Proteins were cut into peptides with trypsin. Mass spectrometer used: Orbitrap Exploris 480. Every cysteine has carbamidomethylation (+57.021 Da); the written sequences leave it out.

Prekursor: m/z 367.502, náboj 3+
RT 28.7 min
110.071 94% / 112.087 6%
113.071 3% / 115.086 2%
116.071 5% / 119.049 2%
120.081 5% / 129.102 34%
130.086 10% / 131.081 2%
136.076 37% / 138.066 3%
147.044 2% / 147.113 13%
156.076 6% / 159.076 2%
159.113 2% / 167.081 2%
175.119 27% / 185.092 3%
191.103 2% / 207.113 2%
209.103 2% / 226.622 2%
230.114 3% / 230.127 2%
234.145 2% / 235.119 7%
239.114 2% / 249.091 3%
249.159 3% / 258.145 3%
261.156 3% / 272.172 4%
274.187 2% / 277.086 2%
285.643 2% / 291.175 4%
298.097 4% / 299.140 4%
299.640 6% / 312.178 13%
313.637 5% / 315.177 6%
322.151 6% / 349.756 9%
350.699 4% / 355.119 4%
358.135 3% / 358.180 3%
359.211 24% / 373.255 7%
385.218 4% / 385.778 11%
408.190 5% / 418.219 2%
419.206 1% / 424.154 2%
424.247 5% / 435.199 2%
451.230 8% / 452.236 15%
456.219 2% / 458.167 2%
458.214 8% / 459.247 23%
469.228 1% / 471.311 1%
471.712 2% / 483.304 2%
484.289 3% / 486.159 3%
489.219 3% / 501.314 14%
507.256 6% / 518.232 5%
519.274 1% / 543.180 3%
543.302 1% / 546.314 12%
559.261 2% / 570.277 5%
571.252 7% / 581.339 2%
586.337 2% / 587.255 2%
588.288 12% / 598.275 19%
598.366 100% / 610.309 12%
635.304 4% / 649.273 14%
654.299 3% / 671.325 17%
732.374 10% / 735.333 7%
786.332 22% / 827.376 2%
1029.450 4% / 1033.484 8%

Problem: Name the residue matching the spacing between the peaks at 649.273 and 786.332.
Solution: The two peaks differ by 137.059; this matches histidine (H), residue mass 137.059.

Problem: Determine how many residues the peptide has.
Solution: The peptide is 10 residues long.

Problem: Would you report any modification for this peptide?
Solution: Nope.

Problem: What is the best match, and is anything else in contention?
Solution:
#1 ASGVHMNNDR 0.98

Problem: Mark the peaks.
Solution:
110.071 immonium H
112.087 immonium R-NH3
131.081 a(2)+
159.076 b(2)+
175.119 y(1)+
471.712 y(8)++
518.232 y(4)+
649.273 y(5)+
786.332 y(6)+
1029.450 y(9)+

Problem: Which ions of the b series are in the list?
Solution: b2.